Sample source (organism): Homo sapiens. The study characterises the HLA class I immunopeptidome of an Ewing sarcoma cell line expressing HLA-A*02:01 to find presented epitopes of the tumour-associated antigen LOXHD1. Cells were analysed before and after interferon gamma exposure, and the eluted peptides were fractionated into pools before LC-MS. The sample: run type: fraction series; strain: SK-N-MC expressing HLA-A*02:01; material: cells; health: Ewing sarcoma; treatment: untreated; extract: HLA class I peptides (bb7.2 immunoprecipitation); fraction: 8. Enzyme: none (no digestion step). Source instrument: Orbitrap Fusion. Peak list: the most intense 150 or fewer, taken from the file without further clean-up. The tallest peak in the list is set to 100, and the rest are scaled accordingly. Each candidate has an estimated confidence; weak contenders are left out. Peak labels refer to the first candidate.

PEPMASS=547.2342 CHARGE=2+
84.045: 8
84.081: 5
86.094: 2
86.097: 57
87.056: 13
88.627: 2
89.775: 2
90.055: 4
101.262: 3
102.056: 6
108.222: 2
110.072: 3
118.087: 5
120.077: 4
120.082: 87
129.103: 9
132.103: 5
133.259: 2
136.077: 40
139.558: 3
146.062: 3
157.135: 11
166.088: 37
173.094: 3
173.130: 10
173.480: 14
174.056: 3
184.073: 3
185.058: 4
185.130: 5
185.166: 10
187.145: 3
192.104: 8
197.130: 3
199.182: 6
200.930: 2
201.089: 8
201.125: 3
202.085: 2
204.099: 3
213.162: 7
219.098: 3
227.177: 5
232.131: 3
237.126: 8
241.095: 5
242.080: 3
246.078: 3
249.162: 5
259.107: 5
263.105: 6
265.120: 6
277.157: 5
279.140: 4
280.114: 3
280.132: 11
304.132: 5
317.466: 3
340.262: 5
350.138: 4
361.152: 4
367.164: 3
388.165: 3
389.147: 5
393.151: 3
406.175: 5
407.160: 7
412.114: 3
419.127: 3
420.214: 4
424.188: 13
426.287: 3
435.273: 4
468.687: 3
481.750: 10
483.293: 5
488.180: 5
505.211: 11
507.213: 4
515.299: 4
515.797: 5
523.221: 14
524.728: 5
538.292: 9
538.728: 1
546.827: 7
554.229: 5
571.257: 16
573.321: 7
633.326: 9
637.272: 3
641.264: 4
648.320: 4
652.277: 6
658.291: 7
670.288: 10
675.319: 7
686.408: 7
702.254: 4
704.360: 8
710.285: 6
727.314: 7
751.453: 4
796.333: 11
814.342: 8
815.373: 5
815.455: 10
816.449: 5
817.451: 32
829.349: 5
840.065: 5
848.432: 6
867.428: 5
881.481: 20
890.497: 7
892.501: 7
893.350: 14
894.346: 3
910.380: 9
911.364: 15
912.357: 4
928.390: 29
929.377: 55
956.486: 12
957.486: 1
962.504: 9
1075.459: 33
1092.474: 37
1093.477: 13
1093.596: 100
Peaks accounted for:
166.088: y(1)
280.132: y(2)
367.164: y(3)
424.188: y(4)
571.257: y(5)
658.291: y(6)
829.349: y(8)
265.120: b(2)
523.221: b(5)
670.288: b(6)
727.314: b(7)
814.342: b(8)
928.390: b(9)
263.105: y(2)-17
350.138: y(3)-17
406.175: y(4)-18
407.160: y(4)-17
554.229: y(5)-17
641.264: y(6)-17
361.152: b(3)-18
505.211: b(5)-18
652.277: b(6)-18
710.285: b(7)-17
796.333: b(8)-18
910.380: b(9)-18
911.364: b(9)-17
237.126: a(2)
538.728: prec-17^2
1093.477: prec
241.095: int NGS-18
259.107: int NGS
87.056: imm N
120.082: imm F
136.077: imm Y
Leading candidate: YTNGSFGSNF (0.99)
Modified residues: none | Elemental formula: C49H64N12O17 | Matched intensity: 35% | Bonds covered: 7 of 9 | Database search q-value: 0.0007 | Stretches of unproven order: Y1-T2, N3-G4